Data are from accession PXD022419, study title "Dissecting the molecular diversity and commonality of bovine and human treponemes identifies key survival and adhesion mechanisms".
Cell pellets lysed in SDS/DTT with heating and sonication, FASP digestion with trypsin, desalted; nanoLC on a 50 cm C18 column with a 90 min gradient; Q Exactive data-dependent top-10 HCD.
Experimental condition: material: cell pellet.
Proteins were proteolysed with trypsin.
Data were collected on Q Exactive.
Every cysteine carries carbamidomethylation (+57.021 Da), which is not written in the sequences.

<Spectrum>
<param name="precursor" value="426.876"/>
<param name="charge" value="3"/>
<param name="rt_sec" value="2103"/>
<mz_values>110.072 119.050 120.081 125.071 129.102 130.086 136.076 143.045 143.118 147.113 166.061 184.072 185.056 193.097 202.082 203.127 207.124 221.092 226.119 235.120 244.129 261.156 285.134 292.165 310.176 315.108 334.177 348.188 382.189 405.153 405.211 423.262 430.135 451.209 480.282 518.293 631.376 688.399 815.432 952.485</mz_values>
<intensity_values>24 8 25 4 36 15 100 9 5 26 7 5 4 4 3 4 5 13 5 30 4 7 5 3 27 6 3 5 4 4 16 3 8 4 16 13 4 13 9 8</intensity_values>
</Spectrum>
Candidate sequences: {"NDPHFSTGLYK": 0.99}
Calculated mass: 1277.6041 Da
Bonds covered: 6 of 10
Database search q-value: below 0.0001
Protein: Sugar ABC transporter substrate-binding protein (FUT82_05780, A0AAE6M7A2)
Position in protein: 357-367
Precursor neutral mass: 1277.606 Da
Matched peaks: immonium Y at 136.076 | y1-H2O at 129.102 | PH internal at 235.120 | y2 at 310.176 | y1 at 147.113 | immonium F at 120.081 | immonium H at 110.072 | y4 at 480.282 | y1-NH3 at 130.086 | y7 at 815.432 | y8 at 952.485 | PH-CO internal at 207.124 | HF internal at 285.134 | PHF internal at 382.189 | y2-H2O at 292.165 | a2 at 202.082 | y3 at 423.262
Probably co-isolated: YGLLGSNK, 2+, precursor 426.24. Ions: b2 at 221.092 | y2 at 261.156 | b3 at 334.177 | y3 at 348.188 | y4 at 405.211 | y5 at 518.293 | y6 at 631.376 | y7 at 688.399